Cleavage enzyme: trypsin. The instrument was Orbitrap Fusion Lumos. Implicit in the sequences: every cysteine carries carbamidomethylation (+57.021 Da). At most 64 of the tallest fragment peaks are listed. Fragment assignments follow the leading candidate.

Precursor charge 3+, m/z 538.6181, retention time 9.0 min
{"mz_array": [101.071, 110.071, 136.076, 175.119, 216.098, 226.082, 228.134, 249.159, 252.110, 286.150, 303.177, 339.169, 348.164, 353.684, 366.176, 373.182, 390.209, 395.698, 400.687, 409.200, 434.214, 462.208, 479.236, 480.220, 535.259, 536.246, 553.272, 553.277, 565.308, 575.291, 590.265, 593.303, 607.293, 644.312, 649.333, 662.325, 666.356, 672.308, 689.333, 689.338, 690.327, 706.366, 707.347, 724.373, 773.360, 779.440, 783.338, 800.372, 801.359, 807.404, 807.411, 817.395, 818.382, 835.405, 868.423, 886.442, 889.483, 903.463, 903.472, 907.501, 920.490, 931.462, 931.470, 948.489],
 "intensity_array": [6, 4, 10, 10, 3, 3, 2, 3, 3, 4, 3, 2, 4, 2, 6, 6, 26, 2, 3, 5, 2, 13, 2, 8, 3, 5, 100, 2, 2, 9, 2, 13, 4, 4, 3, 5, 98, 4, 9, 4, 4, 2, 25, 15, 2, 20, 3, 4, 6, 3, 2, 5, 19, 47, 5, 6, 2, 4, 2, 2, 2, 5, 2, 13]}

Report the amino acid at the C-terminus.
Arginine, symbol R.

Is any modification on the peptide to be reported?
No.

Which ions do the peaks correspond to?
101.071 [Imm-Q]; 110.071 [Imm-H]; 136.076 [Imm-Y]; 175.119 [y1]; 216.098 [internal SQ]; 228.134 [internal NL]; 252.110 [internal HN]; 286.150 [y2-NH3]; 303.177 [y2]; 348.164 [b3-H2O]; 366.176 [b3]; 373.182 [y3-NH3]; 390.209 [y3]; 409.200 [b7-H2O 2+]; 462.208 [b4-H2O]; 479.236 [internal HNLN]; 480.220 [b4]; 535.259 [y4-H2O]; 536.246 [y4-NH3]; 553.272 [y4]; 565.308 [a5]; 575.291 [b5-H2O]; 593.303 [b5]; 649.333 [y5-NH3]; 666.356 [y5]; 689.338 [b6-H2O]; 707.347 [b6]; 779.440 [y6]; 807.411 [a7]; 817.395 [b7-H2O]; 818.382 [b7-NH3]; 835.405 [b7]; 889.483 [y7-H2O]; 907.501 [y7]; 920.490 [a8]; 931.462 [b8-NH3]; 948.489 [b8]

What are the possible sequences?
{"EVHNLNQLLYSQR": "99%"}